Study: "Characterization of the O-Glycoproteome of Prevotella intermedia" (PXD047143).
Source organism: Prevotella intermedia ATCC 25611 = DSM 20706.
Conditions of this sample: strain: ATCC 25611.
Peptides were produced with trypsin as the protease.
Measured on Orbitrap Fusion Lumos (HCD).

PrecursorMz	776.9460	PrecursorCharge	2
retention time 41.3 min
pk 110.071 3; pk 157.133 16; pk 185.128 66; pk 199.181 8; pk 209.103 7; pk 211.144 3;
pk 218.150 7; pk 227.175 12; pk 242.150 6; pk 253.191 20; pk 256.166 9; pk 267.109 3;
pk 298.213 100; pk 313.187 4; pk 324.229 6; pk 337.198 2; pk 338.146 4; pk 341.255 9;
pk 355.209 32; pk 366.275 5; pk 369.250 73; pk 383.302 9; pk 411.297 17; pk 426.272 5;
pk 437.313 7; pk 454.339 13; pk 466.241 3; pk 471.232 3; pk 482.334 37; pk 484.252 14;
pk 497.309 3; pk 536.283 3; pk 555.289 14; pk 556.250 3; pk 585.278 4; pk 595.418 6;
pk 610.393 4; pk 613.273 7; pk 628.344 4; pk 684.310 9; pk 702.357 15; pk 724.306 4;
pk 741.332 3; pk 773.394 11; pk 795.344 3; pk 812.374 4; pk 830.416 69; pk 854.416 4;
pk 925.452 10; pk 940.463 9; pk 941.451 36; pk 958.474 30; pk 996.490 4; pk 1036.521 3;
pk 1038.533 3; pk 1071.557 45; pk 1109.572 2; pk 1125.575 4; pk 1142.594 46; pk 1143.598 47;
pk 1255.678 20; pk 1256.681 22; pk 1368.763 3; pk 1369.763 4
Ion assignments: 110.071: imm H, 157.133: a2, 185.128: b2, 199.181: internal-IL-CO, 209.103: internal-HA, 218.150: y2, 227.175: internal-IL, 242.150: internal-LQ, 267.109: internal-EH, 298.213: b3, 313.187: internal-ALQ, 337.198: y3-H2O, 338.146: internal-AEH, 355.209: y3, 369.250: internal-AILA, 383.302: a4, 411.297: b4, 426.272: internal-LALQ, 454.339: a5, 466.241: y4-H2O, 471.232: y9-NH3++, 482.334: b5, 484.252: y4, 536.283: y10++, 555.289: y5, 595.418: b6, 628.344: y12++, 702.357: y6, 773.394: y7, 830.416: y8, 940.463: y9-H2O, 941.451: y9-NH3, 958.474: y9, 1071.557: y10, 1125.575: y11-NH3, 1142.594: y11, 1143.598: y11 13C, 1255.678: y12, 1256.681: y12 13C, 1368.763: y13
Plausible peptides:
1. IAILALQGAFAEHAK: 99%
Calculated monoisotopic mass: 1551.8773 Da | Precursor error: +0.1 ppm | Matched intensity: 86% | Backbone bonds with an ion: 12 of 14 | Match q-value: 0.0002 | Precursor neutral mass: 1551.877 Da